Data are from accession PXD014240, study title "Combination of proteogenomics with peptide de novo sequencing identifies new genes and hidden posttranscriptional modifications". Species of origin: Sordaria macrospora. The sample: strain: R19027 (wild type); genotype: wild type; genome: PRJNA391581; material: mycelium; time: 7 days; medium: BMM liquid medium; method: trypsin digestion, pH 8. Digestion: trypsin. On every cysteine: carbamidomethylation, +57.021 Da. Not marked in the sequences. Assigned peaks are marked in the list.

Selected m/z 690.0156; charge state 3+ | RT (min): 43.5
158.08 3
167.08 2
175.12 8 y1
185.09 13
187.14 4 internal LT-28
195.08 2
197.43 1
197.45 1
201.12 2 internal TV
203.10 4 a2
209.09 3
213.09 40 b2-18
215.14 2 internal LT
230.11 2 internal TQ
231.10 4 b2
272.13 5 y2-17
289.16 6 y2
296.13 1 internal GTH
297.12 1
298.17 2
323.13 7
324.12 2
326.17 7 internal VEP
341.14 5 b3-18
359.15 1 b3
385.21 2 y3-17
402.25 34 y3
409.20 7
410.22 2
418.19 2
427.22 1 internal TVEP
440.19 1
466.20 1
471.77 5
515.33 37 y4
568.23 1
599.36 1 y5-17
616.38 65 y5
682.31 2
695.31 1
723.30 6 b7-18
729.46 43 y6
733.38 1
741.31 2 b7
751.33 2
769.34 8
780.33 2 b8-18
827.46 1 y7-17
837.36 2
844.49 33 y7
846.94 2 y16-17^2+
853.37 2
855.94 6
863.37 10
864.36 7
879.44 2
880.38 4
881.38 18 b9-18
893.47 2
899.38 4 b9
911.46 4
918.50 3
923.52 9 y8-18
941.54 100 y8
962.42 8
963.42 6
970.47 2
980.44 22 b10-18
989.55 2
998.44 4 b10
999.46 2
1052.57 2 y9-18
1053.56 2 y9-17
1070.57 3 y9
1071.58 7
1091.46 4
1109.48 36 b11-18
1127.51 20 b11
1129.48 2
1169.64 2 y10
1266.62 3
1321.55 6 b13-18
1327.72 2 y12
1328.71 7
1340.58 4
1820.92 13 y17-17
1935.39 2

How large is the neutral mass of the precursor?
By the relation M = (m/z − 1.00728) × 3, M is 2067.025 Da.

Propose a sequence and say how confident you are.
ETQSGTHGTVEPDLTIINR, 99%

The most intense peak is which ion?
Identity of m/z 941.54: y8 - the last 8 residues (PDLTIINR), charge 1+.

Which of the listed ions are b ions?
b2, b3, b7, b9, b10 and b11.